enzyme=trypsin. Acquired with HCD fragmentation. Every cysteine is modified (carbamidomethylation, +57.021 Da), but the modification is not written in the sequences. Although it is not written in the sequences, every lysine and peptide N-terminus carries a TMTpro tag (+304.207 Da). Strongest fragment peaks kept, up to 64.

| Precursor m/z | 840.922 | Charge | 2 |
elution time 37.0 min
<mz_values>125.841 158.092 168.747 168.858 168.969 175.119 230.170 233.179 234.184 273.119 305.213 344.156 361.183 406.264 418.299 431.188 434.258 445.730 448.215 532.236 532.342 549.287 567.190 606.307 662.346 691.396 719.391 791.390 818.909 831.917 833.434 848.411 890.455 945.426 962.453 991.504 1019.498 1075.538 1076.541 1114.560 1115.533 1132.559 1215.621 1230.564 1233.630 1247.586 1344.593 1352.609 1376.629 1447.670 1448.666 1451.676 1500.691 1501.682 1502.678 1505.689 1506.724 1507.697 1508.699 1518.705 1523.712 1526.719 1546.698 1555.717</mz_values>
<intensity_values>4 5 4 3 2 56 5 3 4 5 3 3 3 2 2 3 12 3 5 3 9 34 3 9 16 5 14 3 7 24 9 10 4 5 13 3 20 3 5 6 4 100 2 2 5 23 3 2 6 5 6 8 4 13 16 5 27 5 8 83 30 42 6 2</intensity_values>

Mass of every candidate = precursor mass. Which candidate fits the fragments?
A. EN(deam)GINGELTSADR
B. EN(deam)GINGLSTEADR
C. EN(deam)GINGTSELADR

EN(deam)GINGELTSADR, choice A. The b and y ions that match come to 18 for A, 15 for B and 16 for C.

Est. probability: 0.99
Assignments: 175.119 = y1, 361.183 = y3, 448.215 = y4, 662.346 = y6, 791.390 = y7, 848.411 = y8, 962.453 = y9, 1075.538 = y10, 1247.586 = y12, 434.258 = b1, 549.287 = b2, 606.307 = b3, 719.391 = b4, 833.434 = b5, 890.455 = b6, 1019.498 = b7, 1233.630 = b9, 1506.724 = b12, 158.092 = y1-NH3, 273.119 = y2-NH3, 344.156 = y3-NH3, 431.188 = y4-NH3, 532.236 = y5-NH3, 945.426 = y9-NH3, 1230.564 = y12-NH3, 1215.621 = b9-H2O, 406.264 = a1, 691.396 = a4, 991.504 = a7, 831.917 = precursor-H2O 2+, 305.213 = tag ion